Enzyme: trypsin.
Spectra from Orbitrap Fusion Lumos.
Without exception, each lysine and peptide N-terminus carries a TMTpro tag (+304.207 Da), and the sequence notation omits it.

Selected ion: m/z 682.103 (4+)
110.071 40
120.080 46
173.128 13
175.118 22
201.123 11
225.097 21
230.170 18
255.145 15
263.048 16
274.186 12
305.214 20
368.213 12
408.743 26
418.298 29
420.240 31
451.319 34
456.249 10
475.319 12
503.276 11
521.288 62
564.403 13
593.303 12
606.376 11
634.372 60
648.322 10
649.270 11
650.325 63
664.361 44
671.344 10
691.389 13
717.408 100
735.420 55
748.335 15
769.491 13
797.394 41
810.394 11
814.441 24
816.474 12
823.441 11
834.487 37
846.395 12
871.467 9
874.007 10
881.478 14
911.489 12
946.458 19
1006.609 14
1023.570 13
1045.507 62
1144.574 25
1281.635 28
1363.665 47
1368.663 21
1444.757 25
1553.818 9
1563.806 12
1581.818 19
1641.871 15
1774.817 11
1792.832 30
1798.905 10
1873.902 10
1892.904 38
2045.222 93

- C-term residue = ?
  R (arginine).

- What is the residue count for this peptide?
  Length: 22 residues.

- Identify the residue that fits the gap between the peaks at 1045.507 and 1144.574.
  The two peaks differ by 99.067; this matches valine (V), residue mass 99.068.

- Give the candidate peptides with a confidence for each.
  DTLTVVTADHSHVFTFGGYTPR
Probability: 99%
Runners-up: none found

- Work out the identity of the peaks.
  {"Imm-H": 110.071, "Imm-F": 120.080, "internal TV-CO": 173.128, "y1": 175.118, "internal TV": 201.123, "internal HS": 225.097, "y2-NH3": 255.145, "cleaved tag": 305.214, "b1": 420.240, "b2-H2O": 503.276, "b2": 521.288, "y5": 593.303, "a3": 606.376, "b3": 634.372, "y6": 650.325, "b4-H2O": 717.408, "b4": 735.420, "y7": 797.394, "b5-H2O": 816.474, "b5": 834.487, "y15^2": 846.395, "y17^2": 946.458, "y9": 1045.507, "y10": 1144.574, "y11": 1281.635, "y12": 1368.663, "b11": 1444.757, "a12": 1553.818, "b12-H2O": 1563.806, "b12": 1581.818, "y16-H2O": 1774.817, "y16": 1792.832, "y17-H2O": 1873.902}

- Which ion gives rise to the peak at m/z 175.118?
  m/z 175.118 is due to y1, that is, the last residue (R), charge 1+.

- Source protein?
  Alkaline phosphatase, tissue-nonspecific isozyme (Alpl, P09242), residues 370 to 391; the same sequence is also encoded elsewhere (other genes: 1).

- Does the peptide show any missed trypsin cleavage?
  It has none.

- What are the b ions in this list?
  b1, b2, b3, b4, b5, b11 and b12.